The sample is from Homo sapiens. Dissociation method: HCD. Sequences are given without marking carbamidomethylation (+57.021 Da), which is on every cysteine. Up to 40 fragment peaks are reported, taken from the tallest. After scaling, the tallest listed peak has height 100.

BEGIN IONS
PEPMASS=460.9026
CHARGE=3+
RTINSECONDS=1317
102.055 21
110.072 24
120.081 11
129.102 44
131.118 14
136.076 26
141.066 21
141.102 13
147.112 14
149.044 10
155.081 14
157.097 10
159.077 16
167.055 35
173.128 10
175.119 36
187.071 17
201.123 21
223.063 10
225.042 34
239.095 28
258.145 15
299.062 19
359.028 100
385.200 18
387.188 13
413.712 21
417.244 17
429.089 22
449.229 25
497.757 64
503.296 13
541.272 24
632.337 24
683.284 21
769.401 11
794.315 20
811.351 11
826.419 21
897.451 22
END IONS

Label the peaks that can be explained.
497.757 → y9(2+)
175.119 → y1
449.229 → y8(2+)
110.072 → H immonium
541.272 → y10(2+)
632.337 → y5
897.451 → y8
826.419 → y7
102.055 → E immonium
413.712 → y7(2+)
385.200 → y6(2+)
187.071 → b2
159.077 → a2
503.296 → y4
387.188 → b4
769.401 → y6

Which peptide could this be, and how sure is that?
ADLSPAGHEEAKR, confident

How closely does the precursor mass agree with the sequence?
Calculation gives m/z 460.9004, hence an error of +4.8 ppm.

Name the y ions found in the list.
y1, y4, y5, y6, y7, y8, y9 and y10.